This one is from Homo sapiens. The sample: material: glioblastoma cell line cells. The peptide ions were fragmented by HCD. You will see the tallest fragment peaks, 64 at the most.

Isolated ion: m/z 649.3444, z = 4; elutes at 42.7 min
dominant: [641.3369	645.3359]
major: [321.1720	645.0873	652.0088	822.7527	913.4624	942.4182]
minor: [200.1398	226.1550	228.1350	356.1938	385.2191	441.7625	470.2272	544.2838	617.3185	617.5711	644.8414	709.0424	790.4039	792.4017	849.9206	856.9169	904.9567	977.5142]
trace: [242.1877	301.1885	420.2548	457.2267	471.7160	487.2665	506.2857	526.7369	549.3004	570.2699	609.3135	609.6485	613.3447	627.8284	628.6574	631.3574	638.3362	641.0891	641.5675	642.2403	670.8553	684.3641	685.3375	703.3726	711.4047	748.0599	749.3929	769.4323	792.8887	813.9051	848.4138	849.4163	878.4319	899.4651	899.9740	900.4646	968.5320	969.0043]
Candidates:
* KPEDIKKEEKDQDELKPGPTNR | 0.99
Modified residues: none | Molecular formula: C110H184N32O40 | Theoretical neutral mass: 2593.3348 Da | Matched intensity: 84% | Cleavages seen: 15 of 21 | Species: Homo sapiens | Observed mass: 2593.348 Da
Peak assignments:
641.3369: y6
645.3359: prec-NH3++++ isotope
913.4624: b15++
321.1720: y6++
645.0873: prec-NH3++++
822.7527: y21+++
652.0088: b16+++
977.5142: b16++
617.5711: y21++++ isotope
856.9169: b14++
644.8414: prec-H2O++++
617.3185: y21++++
904.9567: b15-NH3++
385.2191: y7++
441.7625: y8++
790.4039: y20+++
792.4017: b13++
544.2838: y5
226.1550: b2
470.2272: b4
709.0424: y18+++
487.2665: y4
684.3641: b17+++
711.4047: b6
506.2857: y9++
613.3447: b10++
457.2267: y12+++
685.3375: y12++
242.1877: int IK
628.6574: y16+++
627.8284: y11++
878.4319: y15++
549.3004: b9++
670.8553: b11++
769.4323: y7
813.9051: y14++
420.2548: b7++
968.5320: b8
848.4138: b14-NH3++
969.0043: b16-NH3++
609.3135: b15+++
749.3929: y13++
703.3726: b18+++